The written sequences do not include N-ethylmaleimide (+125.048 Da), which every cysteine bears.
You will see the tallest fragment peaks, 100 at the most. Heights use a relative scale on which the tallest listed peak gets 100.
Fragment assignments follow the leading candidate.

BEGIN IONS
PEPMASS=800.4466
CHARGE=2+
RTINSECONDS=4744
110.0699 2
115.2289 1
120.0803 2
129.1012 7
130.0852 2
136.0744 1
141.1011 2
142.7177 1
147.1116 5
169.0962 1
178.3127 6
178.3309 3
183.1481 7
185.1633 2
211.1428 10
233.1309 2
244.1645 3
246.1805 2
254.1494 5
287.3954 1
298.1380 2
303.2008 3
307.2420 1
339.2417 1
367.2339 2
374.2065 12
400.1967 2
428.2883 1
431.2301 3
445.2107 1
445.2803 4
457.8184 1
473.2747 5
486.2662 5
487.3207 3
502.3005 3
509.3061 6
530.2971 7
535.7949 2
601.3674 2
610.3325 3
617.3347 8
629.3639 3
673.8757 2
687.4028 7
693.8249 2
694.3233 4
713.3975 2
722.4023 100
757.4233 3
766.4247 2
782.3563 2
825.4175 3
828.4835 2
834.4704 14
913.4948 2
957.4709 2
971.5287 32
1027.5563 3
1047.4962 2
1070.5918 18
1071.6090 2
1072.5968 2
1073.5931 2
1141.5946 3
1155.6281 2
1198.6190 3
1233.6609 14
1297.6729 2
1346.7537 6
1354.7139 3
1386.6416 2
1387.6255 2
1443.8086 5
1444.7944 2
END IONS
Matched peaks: y1+ (147.1116); y2+ (246.1805); y3+ (303.2008); y5+ (487.3207); y7+ (687.4028); y8+ (834.4704); y9+ (971.5287); y9++ (486.2662); y10+ (1070.5918); y11+ (1233.6609); y11++ (617.3347); y12+ (1346.7537); y12++ (673.8757); y13+ (1443.8086); y13++ (722.4023); b3+ (254.1494); b4+ (367.2339); b5+ (530.2971); b6+ (629.3639); b7+ (766.4247); b8+ (913.4948); b13+ (1354.7139); y1-NH3+ (130.0852); y13-H2O++ (713.3975); a2+ (129.1012); a5+ (502.3005); a6+ (601.3674); internal PL-CO (183.1481); internal PL (211.1428); internal PLY (374.2065); internal YVH (400.1967); internal VPLY (473.2747); internal PLYVH (610.3325); immonium H (110.0699); immonium F (120.0803); immonium Y (136.0744)
Peptide: GVPLYVHFAELAGVK
Confidence in the match: 0.99
Could also be: -
Mods: none; Chemical formula: C77H118N18O19; Monoisotopic mass: 1598.8821 Da; Intensity explained: 78%; Bonds covered: 11 of 14; Neutral mass: 1598.879 Da; Order taken from the database: G1-V2, A9-E10, L11-A12

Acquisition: The study's record names Yarrowia lipolytica and Rhodotorula toruloides. Recorded for this sample: strain: IFO0880; material: cells; method: label-free data-dependent acquisition, Orbitrap Fusion Lumos. Proteolysis was carried out with trypsin. Fragment ions were generated by HCD.